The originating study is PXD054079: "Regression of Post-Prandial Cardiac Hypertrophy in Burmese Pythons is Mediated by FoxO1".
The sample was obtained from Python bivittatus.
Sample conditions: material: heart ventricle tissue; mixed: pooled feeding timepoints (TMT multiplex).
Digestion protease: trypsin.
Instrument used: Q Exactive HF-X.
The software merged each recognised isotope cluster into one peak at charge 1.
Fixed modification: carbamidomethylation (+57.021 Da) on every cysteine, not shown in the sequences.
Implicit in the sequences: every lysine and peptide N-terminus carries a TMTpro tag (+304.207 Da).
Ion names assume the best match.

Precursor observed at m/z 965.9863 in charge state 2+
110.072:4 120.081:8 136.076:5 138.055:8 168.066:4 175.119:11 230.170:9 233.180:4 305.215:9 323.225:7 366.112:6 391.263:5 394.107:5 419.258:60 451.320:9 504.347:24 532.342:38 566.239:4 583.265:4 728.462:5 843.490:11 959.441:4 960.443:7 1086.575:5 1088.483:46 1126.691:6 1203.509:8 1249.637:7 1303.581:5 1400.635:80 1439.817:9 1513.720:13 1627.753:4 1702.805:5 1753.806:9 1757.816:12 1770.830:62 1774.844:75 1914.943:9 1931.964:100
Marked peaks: 120.081 imm(F) | 136.076 imm(Y) | 175.119 y1 | 305.215 tag ion | 391.263 a1 | 419.258 b1 | 504.347 a2 | 532.342 b2 | 566.239 y4-17 | 583.265 y4 | 728.462 b4 | 843.490 b5 | 959.441 y7 | 1086.575 b7 | 1088.483 y8 | 1203.509 y9 | 1249.637 b8
Peptide: NIPVDENYVCFTR
ID confidence: almost certain, 99%
PTMs: only the fixed ones
Theoretical neutral mass: 1929.9579 Da
From protein: Aldehyde dehydrogenase (ALDH1A3, A0A9F2NAM5)
Location: 156-168
Organism: Python bivittatus
Measured neutral mass: 1929.958 Da
Stretches of unproven order: P3-V4, C10-T12